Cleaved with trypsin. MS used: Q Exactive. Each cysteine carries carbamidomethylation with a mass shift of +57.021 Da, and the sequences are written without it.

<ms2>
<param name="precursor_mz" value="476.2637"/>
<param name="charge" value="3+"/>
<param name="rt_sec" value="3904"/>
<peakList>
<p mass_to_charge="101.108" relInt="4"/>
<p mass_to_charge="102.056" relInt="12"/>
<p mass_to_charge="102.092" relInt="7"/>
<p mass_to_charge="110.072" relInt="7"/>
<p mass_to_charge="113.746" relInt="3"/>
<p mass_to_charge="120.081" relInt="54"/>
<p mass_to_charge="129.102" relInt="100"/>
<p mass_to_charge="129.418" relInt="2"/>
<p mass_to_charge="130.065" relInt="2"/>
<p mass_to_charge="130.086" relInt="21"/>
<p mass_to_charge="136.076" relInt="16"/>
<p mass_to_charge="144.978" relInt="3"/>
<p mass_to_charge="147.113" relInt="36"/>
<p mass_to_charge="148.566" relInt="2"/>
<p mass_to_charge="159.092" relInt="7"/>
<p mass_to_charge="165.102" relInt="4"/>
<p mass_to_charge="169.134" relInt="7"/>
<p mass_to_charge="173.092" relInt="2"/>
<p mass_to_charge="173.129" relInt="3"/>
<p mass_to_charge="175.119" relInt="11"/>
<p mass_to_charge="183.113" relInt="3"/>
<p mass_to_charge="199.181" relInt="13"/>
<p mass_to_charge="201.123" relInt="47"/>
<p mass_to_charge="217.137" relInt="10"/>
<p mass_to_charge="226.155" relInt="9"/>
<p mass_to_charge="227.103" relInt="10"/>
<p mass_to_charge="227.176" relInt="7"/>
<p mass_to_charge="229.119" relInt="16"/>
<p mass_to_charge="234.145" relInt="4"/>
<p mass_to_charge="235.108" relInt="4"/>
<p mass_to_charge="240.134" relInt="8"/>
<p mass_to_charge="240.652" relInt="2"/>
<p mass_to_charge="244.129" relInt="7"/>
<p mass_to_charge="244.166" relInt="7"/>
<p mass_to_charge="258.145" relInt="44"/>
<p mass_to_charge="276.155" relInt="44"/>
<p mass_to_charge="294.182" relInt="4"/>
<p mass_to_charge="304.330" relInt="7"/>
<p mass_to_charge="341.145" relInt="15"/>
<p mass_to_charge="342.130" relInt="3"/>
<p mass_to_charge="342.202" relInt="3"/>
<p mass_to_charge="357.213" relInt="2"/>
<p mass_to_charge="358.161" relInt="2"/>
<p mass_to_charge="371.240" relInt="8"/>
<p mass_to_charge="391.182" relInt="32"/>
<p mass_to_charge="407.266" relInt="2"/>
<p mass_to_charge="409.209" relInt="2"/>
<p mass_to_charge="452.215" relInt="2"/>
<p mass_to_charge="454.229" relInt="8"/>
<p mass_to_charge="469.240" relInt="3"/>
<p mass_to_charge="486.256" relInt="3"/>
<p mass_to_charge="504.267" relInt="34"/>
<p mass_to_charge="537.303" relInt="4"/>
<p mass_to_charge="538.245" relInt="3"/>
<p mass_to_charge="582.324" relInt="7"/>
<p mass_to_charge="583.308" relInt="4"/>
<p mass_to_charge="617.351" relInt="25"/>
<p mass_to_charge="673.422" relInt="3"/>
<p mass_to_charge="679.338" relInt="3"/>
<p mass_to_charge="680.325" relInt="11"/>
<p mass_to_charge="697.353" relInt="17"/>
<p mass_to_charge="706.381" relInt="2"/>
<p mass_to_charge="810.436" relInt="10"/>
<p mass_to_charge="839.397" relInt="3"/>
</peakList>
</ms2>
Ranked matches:
- DLKPENLLIDEK (very high, 99%)
Mods: none; Formula: C63H107N15O22; Calculated monoisotopic mass: 1425.7715 Da; Backbone bonds with an ion: 9 of 11; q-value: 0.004; Stretches of unproven order: D1-L2, P4-E5
Peak labels: K immonium 101.108 | E immonium 102.056 | y1-H2O 129.102 | y1-NH3 130.086 | y1 147.113 | int LL-CO 199.181 | a2 201.123 | int KP 226.155 | int PE 227.103 | int LL 227.176 | b2 229.119 | y2-H2O 258.145 | y2 276.155 | int PEN 341.145 | int LID 342.202 | b3 357.213 | int IDE 358.161 | y3 391.182 | int PENL 454.229 | int KPEN 469.240 | y4-H2O 486.256 | y4 504.267 | b5 583.308 | y5 617.351 | b6-H2O 679.338 | b6-NH3 680.325 | b6 697.353 | b7 810.436